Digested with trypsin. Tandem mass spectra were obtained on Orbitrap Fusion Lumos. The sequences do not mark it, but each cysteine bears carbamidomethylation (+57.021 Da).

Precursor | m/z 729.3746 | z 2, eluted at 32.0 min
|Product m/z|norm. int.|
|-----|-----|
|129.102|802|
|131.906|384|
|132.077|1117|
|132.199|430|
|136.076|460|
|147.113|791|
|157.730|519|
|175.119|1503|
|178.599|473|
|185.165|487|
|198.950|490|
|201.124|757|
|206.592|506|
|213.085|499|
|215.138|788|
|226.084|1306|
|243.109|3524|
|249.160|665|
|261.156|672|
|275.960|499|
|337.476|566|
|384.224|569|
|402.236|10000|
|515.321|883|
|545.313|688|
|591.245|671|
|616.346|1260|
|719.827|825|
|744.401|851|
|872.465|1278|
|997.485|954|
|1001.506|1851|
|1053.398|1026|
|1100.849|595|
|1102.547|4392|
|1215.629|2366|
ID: NQLTEQQAQLER
Estimated probability: 0.99
Mods: none; Elemental formula: C59H100N20O23; Theoretical neutral mass: 1456.7270 Da; Error: +5.2 ppm; Bond coverage: 8 of 11; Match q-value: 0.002; Residues the ladder does not order: N1-Q2, Q9-E11
Fragment assignments:
175.12 → y1
215.14 → int(LT)
226.08 → b2-NH3
243.11 → b2
545.31 → y4
616.35 → y5
744.40 → y6
872.47 → y7
1001.51 → y8
1102.55 → y9
1215.63 → y10